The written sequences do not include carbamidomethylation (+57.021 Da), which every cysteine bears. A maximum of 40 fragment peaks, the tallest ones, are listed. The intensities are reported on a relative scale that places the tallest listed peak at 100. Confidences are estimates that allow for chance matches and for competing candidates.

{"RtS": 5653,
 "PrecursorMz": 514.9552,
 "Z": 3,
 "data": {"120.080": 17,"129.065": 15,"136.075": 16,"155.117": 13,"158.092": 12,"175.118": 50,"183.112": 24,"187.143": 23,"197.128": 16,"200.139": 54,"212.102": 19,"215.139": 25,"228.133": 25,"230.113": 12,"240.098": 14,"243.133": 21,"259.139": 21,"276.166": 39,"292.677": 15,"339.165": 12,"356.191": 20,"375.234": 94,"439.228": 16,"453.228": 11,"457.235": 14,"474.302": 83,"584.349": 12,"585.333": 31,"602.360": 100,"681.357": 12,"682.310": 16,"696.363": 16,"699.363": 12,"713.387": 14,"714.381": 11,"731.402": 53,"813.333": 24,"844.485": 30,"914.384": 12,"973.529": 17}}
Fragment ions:
ion	m/z
y1	175.12
y2	276.17
y3	375.23
y4	474.30
y5	602.36
y6	731.40
y7	844.49
y8	973.53
b2	228.13
b3	356.19
b4	457.24
b6	699.36
y1-NH3	158.09
y2-NH3	259.14
y5-H2O	584.35
y5-NH3	585.33
y5-H2O²⁺	292.68
y6-H2O	713.39
y6-NH3	714.38
b3-NH3	339.17
b4-H2O	439.23
b6-H2O	681.36
a2	200.14
internal-TL-CO	187.14
internal-TL-H2O	197.13
internal-QT-H2O	212.10
internal-TL	215.14
internal-QT	230.11
internal-LE	243.13
Peptide: NLQTLELEQVVTR
Probability correct: 99%
Mods: none
Calculated monoisotopic mass: 1541.8413 Da
Explained intensity: 83%
Bond coverage: 11 of 12
Protein: Ras GTPase-activating-like protein IQGAP1,Ras GTPase-activating-like protein IQGAP3,Ras GTPase-activating-like protein IQGAP2 (MEDL_30399, A0A8S3S8P5)

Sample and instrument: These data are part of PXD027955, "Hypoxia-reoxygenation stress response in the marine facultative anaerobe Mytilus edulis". Organism: Mytilus edulis. Sample details: material: digestive gland mitochondria; extract: phosphoprotein enrichment; treatment: hypoxia-reoxygenation (10 min anoxia, 15 min reoxygenation). Digested with trypsin. Instrument used: Q Exactive.